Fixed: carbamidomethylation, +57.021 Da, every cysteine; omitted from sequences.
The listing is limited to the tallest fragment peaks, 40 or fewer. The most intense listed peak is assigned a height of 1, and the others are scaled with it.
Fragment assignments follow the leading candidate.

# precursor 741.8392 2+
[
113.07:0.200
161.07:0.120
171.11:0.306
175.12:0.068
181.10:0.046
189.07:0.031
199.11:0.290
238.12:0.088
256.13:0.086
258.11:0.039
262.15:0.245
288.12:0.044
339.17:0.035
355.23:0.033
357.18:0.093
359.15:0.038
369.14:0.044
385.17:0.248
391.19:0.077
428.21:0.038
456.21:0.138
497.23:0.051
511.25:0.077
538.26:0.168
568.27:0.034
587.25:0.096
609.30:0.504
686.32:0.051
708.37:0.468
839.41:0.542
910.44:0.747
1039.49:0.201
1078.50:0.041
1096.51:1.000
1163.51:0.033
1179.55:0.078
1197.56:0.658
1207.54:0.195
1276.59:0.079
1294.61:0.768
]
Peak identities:
* 175.12 = y1 +R
* 262.15 = y2 +S
* 391.19 = y3 +E
* 538.26 = y4 +F
* 609.30 = y5 +A
* 708.37 = y6 +V
* 839.41 = y7 +M
* 910.44 = y8 +A
* 1039.49 = y9 +E
* 1096.51 = y10 +G
* 1197.56 = y11 +T
* 1294.61 = y12 +P
* 189.07 = b2 +GM
* 1078.50 = y10-H2O
* 1179.55 = y11-H2O
* 1276.59 = y12-H2O
* 161.07 = a2
* 171.11 = internal VA
* 181.10 = internal PT-H2O
* 199.11 = internal PT
* 238.12 = internal PTG-H2O
* 256.13 = internal PTG
* 258.11 = internal GEA
* 288.12 = internal TGE
* 359.15 = internal TGEA
* 385.17 = internal PTGE
* 456.21 = internal PTGEA
* 587.25 = internal PTGEAM
Suggested sequence: GMPTGEAMVAFESR
Estimated confidence: 99%
Modifications: none | Formula: C62H99N17O21S2 | Calculated monoisotopic mass: 1481.6643 Da | Error: -0.3 ppm

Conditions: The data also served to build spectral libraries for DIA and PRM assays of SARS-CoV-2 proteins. The digestion used trypsin. The instrument was Orbitrap Fusion Lumos.